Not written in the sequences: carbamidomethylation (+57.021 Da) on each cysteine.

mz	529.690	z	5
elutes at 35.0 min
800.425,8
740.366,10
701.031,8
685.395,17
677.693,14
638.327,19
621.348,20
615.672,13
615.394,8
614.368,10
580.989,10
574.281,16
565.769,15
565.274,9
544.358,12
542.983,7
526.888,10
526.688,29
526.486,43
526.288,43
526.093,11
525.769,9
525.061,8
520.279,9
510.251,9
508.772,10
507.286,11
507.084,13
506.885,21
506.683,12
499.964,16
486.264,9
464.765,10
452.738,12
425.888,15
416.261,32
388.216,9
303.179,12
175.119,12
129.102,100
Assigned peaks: 175.119 (y1 +R), 303.179 (y2 +Q), 416.261 (y3 +L), 544.358 (y4 +K), 615.394 (y5 +A), 388.216 (y6^2 +C), 452.738 (y7^2 +E), 510.251 (y8^2 +D), 574.281 (y9^2 +Q), 638.327 (y10^2 +K), 425.888 (y10^3), 615.672 (y15^3), 677.693 (y17^3 +GE), 506.683 (y21^5), 486.264 (b4), 614.368 (b5 +K), 800.425 (b7 +GE), 464.765 (b8^2 +K), 621.348 (b11^2 +ELA), 685.395 (b12^2 +K), 499.964 (b13^3 +K), 580.989 (b15^3 +QD), 701.031 (b18^3 +ECA), 565.274 (y9-18^2), 565.769 (y9-17^2), 520.279 (b9-18^2), 526.093 (parent-18^5), 526.288 (parent-17^5), 506.885 (y21^5 iso1), 507.084 (y21^5 iso2), 507.286 (y21^5 iso3), 526.486 (parent-17^5 iso1), 526.688 (parent-17^5 iso2), 526.888 (parent-17^5 iso3)
Top hit: DRLTKGEKELAKKQDECAKLQR
Estimated probability: 99%
Molecular formula: C110H194N36O37S; Monoisotopic mass: 2643.4126 Da; Order not shown by the fragments: R2-T4, G6-E7, E9-A11

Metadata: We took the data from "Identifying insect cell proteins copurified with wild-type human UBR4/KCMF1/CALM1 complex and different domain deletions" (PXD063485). The analysed material came from Trichoplusia ni. The sample was digested using Asp-N. Spectra were acquired by HCD fragmentation; the instrument was Orbitrap Exploris 480.